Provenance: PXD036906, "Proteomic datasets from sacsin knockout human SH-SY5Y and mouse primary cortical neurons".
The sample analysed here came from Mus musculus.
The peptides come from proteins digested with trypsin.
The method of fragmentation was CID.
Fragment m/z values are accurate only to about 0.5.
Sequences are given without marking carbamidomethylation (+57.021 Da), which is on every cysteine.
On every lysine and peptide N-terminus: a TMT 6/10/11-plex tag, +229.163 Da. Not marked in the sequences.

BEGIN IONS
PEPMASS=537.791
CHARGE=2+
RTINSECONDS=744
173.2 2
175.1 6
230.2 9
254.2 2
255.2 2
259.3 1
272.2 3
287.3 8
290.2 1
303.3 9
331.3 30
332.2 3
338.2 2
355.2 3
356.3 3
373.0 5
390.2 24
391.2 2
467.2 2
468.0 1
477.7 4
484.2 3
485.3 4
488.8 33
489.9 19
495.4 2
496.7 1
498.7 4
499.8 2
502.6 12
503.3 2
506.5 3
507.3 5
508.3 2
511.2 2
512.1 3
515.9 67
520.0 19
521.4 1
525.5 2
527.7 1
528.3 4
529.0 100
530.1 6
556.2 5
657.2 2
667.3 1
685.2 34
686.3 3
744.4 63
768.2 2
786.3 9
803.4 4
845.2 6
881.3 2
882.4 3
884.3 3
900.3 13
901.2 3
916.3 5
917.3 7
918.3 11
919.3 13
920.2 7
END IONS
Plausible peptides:
1. TPQETNR - very likely
Modified residues: only the fixed ones | Elemental formula: C41[13C]4H76N13[15N]O16 | Calculated monoisotopic mass: 1073.5668 Da | Cleavages seen: 5 of 6 | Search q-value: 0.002 | Measured neutral mass: 1073.567 Da | Order not shown by the fragments: P2-Q3
Fragment matches:
* 175.1 = y1
* 390.2 = y3
* 744.4 = y6
* 331.3 = b1
* 556.2 = b3
* 685.2 = b4
* 786.3 = b5
* 900.3 = b6
* 768.2 = b5-H2O
* 882.4 = b6-H2O
* 303.3 = a1
* 528.3 = a3
* 529.0 = precursor-H2O++
* 391.2 = y3 M+1
* 686.3 = b4 M+1
* 901.2 = b6 M+1